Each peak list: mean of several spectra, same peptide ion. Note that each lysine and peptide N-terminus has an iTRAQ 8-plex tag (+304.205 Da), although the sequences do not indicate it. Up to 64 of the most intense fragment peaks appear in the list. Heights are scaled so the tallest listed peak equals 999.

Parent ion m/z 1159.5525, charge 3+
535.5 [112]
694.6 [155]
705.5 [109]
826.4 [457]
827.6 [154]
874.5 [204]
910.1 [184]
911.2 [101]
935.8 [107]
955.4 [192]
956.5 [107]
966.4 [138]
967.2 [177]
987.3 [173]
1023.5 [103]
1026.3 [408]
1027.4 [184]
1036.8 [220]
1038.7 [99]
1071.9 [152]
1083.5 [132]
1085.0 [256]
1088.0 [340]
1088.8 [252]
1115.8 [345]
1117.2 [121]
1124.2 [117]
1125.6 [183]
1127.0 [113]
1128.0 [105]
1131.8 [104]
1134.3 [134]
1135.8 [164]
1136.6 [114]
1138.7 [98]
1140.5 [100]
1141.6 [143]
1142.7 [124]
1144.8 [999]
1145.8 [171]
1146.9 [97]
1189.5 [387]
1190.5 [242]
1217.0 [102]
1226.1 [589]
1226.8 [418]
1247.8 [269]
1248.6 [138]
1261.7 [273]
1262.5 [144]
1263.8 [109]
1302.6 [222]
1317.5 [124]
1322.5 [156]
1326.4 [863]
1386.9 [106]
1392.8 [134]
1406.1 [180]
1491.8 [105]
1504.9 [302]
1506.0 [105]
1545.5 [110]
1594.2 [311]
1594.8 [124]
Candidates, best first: {"MVAVQSNNVSAVNEALNEIYAEEEDYDR": "good"}
Calculated monoisotopic mass: 3475.6356 Da | Backbone bonds with an ion: 15 of 27
Peak annotations:
535.5 [112] b2
694.6 [155] unknown
705.5 [109] b4
826.4 [457] y6
827.6 [154] unknown
874.5 [204] b14++
910.1 [184] b15++
911.2 [101] unknown
935.8 [107] unknown
955.4 [192] y7
956.5 [107] y7 13C
966.4 [138] unknown
967.2 [177] unknown
987.3 [173] y16++
1023.5 [103] unknown
1026.3 [408] y8
1027.4 [184] y8 13C
1036.8 [220] y17++
1038.7 [99] unknown
1071.9 [152] y18++
1083.5 [132] unknown
1085.0 [256] unknown
1088.0 [340] b18++
1088.8 [252] unknown
1115.8 [345] y19++
1117.2 [121] unknown
1124.2 [117] unknown
1125.6 [183] unknown
1127.0 [113] unknown
1128.0 [105] unknown
1131.8 [104] unknown
1134.3 [134] unknown
1135.8 [164] b19-H2O++
1136.6 [114] unknown
1138.7 [98] unknown
1140.5 [100] unknown
1141.6 [143] unknown
1142.7 [124] unknown
1144.8 [999] b19++
1145.8 [171] unknown
1146.9 [97] unknown
1189.5 [387] y9
1190.5 [242] y9 13C
1217.0 [102] unknown
1226.1 [589] b20++
1226.8 [418] unknown
1247.8 [269] b9
1248.6 [138] b9 13C
1261.7 [273] b21++
1262.5 [144] unknown
1263.8 [109] unknown
1302.6 [222] y10
1317.5 [124] unknown
1322.5 [156] y23++
1326.4 [863] b22++
1386.9 [106] y24++
1392.8 [134] unknown
1406.1 [180] unknown
1491.8 [105] unknown
1504.9 [302] b12
1506.0 [105] b12 13C
1545.5 [110] unknown
1594.2 [311] b26++
1594.8 [124] unknown

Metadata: The sample was taken from Arabidopsis thaliana. These are CID spectra. Fragment masses are of low resolution, good to about 0.5 m/z.